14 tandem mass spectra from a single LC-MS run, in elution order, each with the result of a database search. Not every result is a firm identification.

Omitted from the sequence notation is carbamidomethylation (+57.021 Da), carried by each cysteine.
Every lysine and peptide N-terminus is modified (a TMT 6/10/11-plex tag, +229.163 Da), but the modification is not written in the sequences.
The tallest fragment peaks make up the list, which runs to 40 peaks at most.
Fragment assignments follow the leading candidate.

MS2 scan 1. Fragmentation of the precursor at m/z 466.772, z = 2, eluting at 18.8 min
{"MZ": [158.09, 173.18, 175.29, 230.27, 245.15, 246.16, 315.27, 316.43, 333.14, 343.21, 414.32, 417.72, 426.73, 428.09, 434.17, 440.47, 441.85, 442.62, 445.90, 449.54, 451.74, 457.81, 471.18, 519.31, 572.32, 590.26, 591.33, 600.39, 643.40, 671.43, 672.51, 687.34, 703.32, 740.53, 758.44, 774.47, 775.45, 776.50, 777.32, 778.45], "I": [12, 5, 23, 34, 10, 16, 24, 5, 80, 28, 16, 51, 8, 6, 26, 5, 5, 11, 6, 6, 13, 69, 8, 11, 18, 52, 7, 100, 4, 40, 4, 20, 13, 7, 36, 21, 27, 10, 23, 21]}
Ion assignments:
175.29,y1 +R
333.14,y3 +AS
519.31,y5 +GE
590.26,y6 +A
343.21,b1 +I
414.32,b2 +A
600.39,b4 +GE
671.43,b5 +A
758.44,b6 +S
158.09,y1-17
245.15,y2-17
572.32,y6-18
740.53,b6-18
315.27,a1
643.40,a5
457.81,parent-18^2+
591.33,y6 M+1
672.51,b5 M+1
Candidate peptides:
* IAGEASR - 95%

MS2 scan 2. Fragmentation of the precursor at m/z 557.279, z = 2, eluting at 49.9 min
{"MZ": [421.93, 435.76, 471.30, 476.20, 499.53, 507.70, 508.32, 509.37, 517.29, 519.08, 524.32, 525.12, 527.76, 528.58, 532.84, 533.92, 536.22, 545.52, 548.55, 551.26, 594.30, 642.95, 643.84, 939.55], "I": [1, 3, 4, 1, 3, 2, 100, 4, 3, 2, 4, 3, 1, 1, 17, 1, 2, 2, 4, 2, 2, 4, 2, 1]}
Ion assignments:
471.30,b2 +QL
508.32,parent-98^2+
Candidate peptides:
* QLS[Phospho]VSDR - 35%

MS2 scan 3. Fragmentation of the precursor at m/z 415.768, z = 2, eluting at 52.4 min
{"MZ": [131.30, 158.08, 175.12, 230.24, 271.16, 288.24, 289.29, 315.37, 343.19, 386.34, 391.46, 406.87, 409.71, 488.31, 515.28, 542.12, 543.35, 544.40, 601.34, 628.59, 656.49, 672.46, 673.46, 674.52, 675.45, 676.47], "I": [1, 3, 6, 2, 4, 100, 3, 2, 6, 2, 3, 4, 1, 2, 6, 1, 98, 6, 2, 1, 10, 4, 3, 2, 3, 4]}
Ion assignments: no ion series assigned
Candidate peptides: no confident match

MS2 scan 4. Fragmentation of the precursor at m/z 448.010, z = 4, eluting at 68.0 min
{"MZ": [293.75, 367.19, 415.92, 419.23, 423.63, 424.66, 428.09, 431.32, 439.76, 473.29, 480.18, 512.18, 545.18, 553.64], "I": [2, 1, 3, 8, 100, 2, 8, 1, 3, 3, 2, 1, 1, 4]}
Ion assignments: no ion series assigned
Candidate peptides: no reliable match

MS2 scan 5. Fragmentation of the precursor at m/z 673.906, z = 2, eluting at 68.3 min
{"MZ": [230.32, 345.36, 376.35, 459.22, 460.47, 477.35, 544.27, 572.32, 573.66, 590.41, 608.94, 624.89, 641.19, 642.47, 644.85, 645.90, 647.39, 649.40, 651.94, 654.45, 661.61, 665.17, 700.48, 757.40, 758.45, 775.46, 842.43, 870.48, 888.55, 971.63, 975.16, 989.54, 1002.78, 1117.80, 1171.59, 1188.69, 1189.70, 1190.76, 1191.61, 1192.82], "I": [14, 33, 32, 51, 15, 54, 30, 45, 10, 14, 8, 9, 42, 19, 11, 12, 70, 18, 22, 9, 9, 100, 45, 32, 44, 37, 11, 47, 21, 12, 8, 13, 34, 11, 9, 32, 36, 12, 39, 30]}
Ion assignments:
376.35,y1 +K
477.35,y2 +T
590.41,y3 +I
647.39,y4 +G
775.46,y5 +Q
888.55,y6 +I
1002.78,y7 +N
345.36,b1 +D
459.22,b2 +N
572.32,b3 +I
700.48,b4 +Q
757.40,b5 +G
870.48,b6 +I
971.63,b7 +T
544.27,a3
665.17,parent-18^2+
Candidate peptides:
* DNIQGITK - 90%

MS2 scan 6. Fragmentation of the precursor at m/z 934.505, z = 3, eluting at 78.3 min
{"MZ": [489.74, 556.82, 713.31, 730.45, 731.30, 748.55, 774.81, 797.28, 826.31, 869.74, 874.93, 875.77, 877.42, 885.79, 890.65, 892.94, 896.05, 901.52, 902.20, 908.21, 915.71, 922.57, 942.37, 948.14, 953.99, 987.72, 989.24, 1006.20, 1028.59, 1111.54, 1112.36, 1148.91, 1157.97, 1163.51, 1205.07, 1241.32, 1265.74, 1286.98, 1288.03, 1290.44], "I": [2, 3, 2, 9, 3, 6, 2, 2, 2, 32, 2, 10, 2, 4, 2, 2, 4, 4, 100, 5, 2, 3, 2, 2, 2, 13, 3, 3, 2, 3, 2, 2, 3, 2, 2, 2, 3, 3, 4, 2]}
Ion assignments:
730.45,y5
1111.54,b7-98
987.72,b13-98^2+
902.20,parent-98^3+
731.30,y5 M+1
1112.36,b7-98 M+1
Candidate peptides:
* S[Phospho]PAEAKSPAAVKS[Phospho]PGEAK - 50%
* SPAEAKS[Phospho]PAAVKS[Phospho]PGEAK - 35%

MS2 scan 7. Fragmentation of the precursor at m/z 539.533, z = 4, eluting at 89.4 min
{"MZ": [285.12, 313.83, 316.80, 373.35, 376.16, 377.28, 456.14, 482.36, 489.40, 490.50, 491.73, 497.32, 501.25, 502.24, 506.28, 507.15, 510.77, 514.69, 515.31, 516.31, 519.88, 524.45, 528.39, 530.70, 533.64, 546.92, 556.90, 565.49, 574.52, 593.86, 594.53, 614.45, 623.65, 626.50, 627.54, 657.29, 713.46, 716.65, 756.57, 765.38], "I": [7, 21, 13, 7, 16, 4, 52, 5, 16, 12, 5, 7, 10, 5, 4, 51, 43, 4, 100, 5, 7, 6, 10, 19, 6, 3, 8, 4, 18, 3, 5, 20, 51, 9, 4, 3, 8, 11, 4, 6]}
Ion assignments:
376.16,y1 +K
489.40,y2 +L
626.50,y3 +H
313.83,y3^2+
456.14,y5^2+ +FH
623.65,b8^2+
765.38,b10^2+ +FH
510.77,b10^3+
316.80,b3-98^2+
373.35,b4-98^2+
528.39,b6-18^2+
556.90,b7-18^2+
574.52,b8-98^2+
614.45,b8-18^2+
716.65,b10-98^2+
515.31,parent-98^4+
377.28,y1 M+1
627.54,y3 M+1
Candidate peptides:
* RYT[Phospho]LTEGDFHHLK - 95%

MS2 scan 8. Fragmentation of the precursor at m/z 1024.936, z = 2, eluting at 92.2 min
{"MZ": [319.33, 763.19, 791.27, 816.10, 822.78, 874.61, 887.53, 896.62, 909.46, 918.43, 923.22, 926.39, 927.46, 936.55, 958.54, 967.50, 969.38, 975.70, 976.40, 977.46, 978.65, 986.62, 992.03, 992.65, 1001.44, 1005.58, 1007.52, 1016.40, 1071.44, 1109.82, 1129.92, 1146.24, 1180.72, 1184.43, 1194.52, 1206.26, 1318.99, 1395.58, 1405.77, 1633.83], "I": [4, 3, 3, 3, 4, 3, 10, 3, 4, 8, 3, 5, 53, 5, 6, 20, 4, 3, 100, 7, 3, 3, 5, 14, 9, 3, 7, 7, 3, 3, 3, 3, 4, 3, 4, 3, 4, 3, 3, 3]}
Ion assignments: no ion series assigned
Candidate peptides: unassigned

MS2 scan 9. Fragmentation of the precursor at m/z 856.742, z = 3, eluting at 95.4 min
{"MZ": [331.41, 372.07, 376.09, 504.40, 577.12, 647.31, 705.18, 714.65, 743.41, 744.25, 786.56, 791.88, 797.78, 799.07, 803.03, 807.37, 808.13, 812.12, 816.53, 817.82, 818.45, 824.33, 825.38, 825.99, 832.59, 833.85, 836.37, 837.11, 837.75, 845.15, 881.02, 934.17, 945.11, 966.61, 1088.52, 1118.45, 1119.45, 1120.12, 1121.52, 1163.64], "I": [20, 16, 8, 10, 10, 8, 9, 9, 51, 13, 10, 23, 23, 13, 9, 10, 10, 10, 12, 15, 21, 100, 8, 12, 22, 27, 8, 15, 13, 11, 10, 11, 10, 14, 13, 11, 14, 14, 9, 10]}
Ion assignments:
376.09,y1 +K
504.40,y2 +Q
743.41,y5 +PAA
1119.45,y19^2+
1118.45,b9
799.07,b13^2+
818.45,y13^2+ or a6
945.11,y16-98^2+ or y15^2+
824.33,parent-98^3+
744.25,y5 M+1
Candidate peptides:
* TPGPPS[Phospho]SQGS[Phospho]PVDTQPAAQK - 35%
* TPGPPSS[Phospho]QGS[Phospho]PVDTQPAAQK - 35%
* T[Phospho]PGPPSSQGS[Phospho]PVDTQPAAQK - 5%

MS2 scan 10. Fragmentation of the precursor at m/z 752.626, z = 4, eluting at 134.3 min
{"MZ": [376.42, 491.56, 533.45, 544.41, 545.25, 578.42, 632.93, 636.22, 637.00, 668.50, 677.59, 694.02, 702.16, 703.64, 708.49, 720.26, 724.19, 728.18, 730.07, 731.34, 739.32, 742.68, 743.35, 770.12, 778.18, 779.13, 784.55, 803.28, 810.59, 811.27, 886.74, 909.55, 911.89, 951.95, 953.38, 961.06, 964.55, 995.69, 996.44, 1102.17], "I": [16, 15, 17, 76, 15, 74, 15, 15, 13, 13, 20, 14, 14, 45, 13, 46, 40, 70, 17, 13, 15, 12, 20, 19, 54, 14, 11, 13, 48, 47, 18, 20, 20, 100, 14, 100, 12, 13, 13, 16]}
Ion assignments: no ion series assigned
Candidate peptides: not identified

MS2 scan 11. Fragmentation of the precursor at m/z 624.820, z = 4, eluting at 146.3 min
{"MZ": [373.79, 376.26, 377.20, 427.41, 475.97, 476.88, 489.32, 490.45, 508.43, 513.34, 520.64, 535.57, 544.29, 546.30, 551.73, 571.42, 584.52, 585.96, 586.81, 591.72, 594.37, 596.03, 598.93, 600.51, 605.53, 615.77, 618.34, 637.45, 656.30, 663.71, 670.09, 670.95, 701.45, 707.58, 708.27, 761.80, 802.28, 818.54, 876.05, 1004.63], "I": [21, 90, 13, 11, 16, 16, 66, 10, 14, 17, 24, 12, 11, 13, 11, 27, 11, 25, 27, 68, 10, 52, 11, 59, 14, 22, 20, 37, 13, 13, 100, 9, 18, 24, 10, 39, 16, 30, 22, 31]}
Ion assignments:
376.26,y1 +K
489.32,y2 +L
618.34,y3 +E
373.79,y4^2+ +Q
605.53,y11^3+
761.80,b9^2+
818.54,b10^2+ +L
876.05,b11^2+ +D
1004.63,b13^2+ +QE
600.51,parent-98^4+
377.20,y1 M+1
490.45,y2 M+1
Candidate peptides:
* SAS[Phospho]QSS[Phospho]LDKLDQELK - 25%
* SASQS[Phospho]S[Phospho]LDKLDQELK - 20%
* SAS[Phospho]QS[Phospho]SLDKLDQELK - 20%
* S[Phospho]ASQSS[Phospho]LDKLDQELK - 15%

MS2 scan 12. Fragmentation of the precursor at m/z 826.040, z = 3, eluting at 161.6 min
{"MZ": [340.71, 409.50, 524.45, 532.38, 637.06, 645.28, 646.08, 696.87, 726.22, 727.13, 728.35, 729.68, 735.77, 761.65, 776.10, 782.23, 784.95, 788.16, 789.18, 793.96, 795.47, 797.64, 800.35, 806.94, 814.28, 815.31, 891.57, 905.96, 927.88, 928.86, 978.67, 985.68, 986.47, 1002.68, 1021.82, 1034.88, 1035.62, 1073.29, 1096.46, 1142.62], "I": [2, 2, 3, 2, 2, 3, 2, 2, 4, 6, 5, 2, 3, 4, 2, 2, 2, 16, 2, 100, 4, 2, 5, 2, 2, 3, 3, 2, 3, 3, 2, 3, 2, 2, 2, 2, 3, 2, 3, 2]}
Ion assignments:
645.28,y10^2+
800.35,b11^2+
Candidate peptides:
* CFLM[Oxidation]AYRVEPSFCDS[Phospho]LR - 45%
* CFLM[Oxidation]AYRVEPS[Phospho]FCDSLR - 15%

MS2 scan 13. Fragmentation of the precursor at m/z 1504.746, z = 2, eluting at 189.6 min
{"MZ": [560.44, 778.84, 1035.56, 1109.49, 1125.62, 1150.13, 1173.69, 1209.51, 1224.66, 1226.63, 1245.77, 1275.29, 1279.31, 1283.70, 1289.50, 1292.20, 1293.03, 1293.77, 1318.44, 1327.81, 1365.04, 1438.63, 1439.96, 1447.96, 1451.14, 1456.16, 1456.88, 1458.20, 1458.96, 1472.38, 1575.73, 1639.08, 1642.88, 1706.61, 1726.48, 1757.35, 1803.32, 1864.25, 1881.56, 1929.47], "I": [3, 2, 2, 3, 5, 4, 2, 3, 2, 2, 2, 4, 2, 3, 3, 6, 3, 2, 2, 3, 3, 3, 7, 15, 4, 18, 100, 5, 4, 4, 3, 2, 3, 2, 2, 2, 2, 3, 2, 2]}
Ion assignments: no ion series assigned
Candidate peptides: none found

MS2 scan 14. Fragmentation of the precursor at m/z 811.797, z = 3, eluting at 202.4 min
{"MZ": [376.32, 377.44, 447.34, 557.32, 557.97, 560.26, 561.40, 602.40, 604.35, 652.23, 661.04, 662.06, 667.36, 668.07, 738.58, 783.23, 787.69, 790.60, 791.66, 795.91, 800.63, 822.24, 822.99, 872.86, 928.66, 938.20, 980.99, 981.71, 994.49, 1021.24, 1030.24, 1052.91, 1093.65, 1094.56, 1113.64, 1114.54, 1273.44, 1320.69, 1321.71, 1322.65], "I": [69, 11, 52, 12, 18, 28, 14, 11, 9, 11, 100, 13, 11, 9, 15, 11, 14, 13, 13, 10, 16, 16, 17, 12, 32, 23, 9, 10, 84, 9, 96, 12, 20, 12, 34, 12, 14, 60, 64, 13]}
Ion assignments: no ion series assigned
Candidate peptides: unassigned

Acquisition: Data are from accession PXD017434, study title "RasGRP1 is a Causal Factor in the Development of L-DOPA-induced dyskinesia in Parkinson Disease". Source organism: Mus musculus. Striatum lysed in RIPA, acetone precipitated, reduced/alkylated, trypsin digested, TMT labelled and pooled; phosphopeptides enriched with Fe-NTA; nanoLC on PepMap C18 (240 min gradient), Orbitrap Fusion SPS-MS3. The digestion used trypsin. The fragmentation method was CID, and the measurements were made on Orbitrap Fusion. Fragment masses are of low resolution, good to about 0.5 m/z.